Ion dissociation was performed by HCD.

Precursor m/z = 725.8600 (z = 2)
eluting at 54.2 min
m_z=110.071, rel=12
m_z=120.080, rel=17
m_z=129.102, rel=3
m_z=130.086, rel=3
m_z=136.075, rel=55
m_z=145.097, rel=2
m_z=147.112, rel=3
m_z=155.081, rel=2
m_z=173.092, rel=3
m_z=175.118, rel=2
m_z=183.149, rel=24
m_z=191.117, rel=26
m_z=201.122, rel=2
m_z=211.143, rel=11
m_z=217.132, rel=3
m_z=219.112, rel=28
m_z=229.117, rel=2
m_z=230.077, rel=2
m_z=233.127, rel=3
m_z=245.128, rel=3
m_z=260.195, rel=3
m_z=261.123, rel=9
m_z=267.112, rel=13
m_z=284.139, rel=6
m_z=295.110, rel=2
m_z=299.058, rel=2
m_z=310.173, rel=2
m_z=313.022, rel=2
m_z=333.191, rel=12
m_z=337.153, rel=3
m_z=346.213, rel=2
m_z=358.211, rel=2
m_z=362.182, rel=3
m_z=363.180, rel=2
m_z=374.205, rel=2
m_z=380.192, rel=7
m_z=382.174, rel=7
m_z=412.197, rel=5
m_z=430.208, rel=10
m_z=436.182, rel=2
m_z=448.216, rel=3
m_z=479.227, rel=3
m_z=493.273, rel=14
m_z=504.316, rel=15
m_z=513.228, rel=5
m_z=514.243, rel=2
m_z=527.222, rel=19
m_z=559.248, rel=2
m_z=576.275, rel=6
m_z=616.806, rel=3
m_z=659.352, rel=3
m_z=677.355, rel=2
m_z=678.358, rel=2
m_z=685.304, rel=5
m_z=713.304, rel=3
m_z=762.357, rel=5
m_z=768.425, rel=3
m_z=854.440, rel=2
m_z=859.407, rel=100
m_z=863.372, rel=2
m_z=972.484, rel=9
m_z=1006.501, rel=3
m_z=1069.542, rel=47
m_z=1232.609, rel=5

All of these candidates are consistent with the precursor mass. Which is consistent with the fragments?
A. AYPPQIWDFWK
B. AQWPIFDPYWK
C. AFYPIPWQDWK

C (AFYPIPWQDWK). b and y ions matched in the spectrum: 2 for A, 2 for B and 14 for C.

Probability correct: 99%
Assigned peaks:
120.080: imm. F
129.102: y1-H2O
130.086: y1-NH3
136.075: imm. Y
147.112: y1
183.149: internal PI-CO
191.117: a2
211.143: internal PI
219.112: b2
233.127: internal YP-CO
261.123: internal YP
284.139: internal PW
333.191: y2
374.205: internal YPI
382.174: b3
412.197: internal PWQ
430.208: y6(2+)
448.216: y3
479.227: b4
527.222: internal PWQD
559.248: y4-NH3
576.275: y4
616.806: y9(2+)
713.304: internal PWQDW
762.357: y5
859.407: y6
972.484: y7
1069.542: y8
1232.609: y9